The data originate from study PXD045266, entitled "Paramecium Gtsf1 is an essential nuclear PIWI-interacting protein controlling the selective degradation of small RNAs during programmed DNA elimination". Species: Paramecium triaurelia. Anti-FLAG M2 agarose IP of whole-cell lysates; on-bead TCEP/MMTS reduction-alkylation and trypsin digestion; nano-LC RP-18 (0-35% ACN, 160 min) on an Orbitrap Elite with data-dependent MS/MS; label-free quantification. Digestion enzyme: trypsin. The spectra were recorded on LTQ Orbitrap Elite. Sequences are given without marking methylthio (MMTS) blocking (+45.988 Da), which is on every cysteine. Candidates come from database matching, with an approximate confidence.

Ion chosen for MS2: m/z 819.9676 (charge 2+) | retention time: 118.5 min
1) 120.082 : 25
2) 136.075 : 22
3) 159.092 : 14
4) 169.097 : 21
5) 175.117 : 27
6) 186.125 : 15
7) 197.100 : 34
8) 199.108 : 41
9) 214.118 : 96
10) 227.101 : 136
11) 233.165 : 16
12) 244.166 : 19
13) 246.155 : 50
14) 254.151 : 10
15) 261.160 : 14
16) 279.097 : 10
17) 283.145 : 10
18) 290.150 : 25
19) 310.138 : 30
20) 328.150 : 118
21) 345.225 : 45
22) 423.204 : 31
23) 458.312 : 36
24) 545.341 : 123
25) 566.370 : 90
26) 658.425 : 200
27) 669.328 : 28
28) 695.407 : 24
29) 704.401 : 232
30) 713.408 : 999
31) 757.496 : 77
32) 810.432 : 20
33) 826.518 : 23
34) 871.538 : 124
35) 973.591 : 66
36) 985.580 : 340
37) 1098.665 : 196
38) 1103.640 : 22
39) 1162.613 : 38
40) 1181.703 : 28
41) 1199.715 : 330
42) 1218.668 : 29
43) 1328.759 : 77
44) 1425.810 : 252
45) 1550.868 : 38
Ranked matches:
1. VNPETLNNVLSLVAR	fairly confident
Mass error: +6.5 ppm
Precursor neutral mass: 1637.921 Da
Peak identities: 175.12: y1+, 186.13: a2+, 199.11: internal PE-CO, 214.12: b2+, 227.10: internal PE, 246.16: y2+, 310.14: internal PET-H2O, 328.15: internal PET, 345.23: y3+, 458.31: y4+, 545.34: y5+, 658.43: y6+, 704.40: y13-H2O++, 713.41: y13++, 757.50: y7+, 871.54: y8+, 985.58: y9+, 1098.67: y10+, 1181.70: y11-H2O+, 1199.72: y11+, 1328.76: y12+, 1425.81: y13+